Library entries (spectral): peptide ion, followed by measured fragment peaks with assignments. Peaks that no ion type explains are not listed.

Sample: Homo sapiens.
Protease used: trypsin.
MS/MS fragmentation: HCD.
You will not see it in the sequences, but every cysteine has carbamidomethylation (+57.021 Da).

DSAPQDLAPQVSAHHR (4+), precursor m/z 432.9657
101.072 10 imm(Q)
110.072 41 imm(H)
158.093 5 y1-NH3
175.072 13 a2
175.119 52 y1
185.056 27 b2-H2O
198.124 16 PQ-CO internal
201.124 11 DL-CO internal
203.067 12 b2
226.118 76 PQ internal
229.119 6 DL internal
244.094 3 QD internal
256.093 16 b3-H2O
311.168 11 y8^3+
312.178 20 y2
325.186 4 PQV internal
341.145 100 PQD internal
408.716 6 y7-H2O^2+
409.210 27 y7-NH3^2+
412.183 14 APQD internal
449.236 18 y3
466.246 29 y8^2+
501.762 5 y9^2+
520.272 14 y4
596.230 4 b6-H2O
607.305 54 y5
614.242 6 b6
706.374 58 y6
816.429 4 y7-H2O
817.401 6 y7-NH3
834.433 19 y7
931.488 10 y8
Est. probability: 0.99

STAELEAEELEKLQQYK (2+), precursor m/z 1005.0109
147.112 20 y1
171.076 32 b2-H2O
173.091 9 TA internal
189.086 16 b2
201.086 45 AE internal
215.138 6 EL-CO internal
242.113 68 b3-H2O
243.132 23 EL internal
257.123 6 QQ internal
260.123 26 b3
302.135 6 TAE internal
310.175 62 y2
314.170 34 AEL internal
330.126 7 EAE internal
361.168 20 a4
371.155 46 b4-H2O
389.166 91 b4
420.222 22 y3-H2O
421.208 24 y3-NH3
438.233 29 y3
443.210 25 AELE internal
474.253 20 a5
484.237 21 b5-H2O
502.252 30 b5
548.278 17 y4-H2O
549.267 27 y4-NH3
566.291 37 y4
603.299 6 a6
613.278 22 b6-H2O
631.291 21 b6
679.376 52 y5
684.316 15 b7-H2O
689.852 8 y11^2+
690.358 9 y11^2+ 13C
702.325 18 b7
807.471 58 y6
810.926 29 y13^2+
813.354 6 b8-H2O
831.363 8 b8
850.418 5 b15^2+
875.445 7 y14^2+
910.959 16 y15^2+
911.458 24 y15^2+ 13C
936.519 46 y7
960.409 17 b9
995.996 19 precursor-H2O^2+
996.495 28 precursor-NH3^2+
1049.599 48 y8
1073.494 8 b10
1178.638 57 y9
1307.686 59 y10
1361.697 7 y11-NH3
1378.720 100 y11
1443.697 18 b13
1444.692 19 b13 13C
1489.735 7 y12-H2O
1507.757 80 y12
1571.764 8 b14
1572.763 9 b14 13C
1620.828 25 y13
Est. probability: 0.99

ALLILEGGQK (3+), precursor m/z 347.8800
115.051 3 GG internal
129.103 18 y1-H2O
130.087 7 y1-NH3
147.113 15 y1
157.134 26 a2
185.129 62 b2
186.088 4 GQ internal
199.181 21 LL-CO internal
227.176 18 LL internal
243.110 9 GGQ internal
243.135 4 LE internal
258.145 20 y2-NH3
298.213 100 b3
332.193 7 y3
389.216 58 y4
411.297 19 b4
500.247 30 y5-H2O
518.259 34 y5
631.342 19 y6
Est. probability: 0.90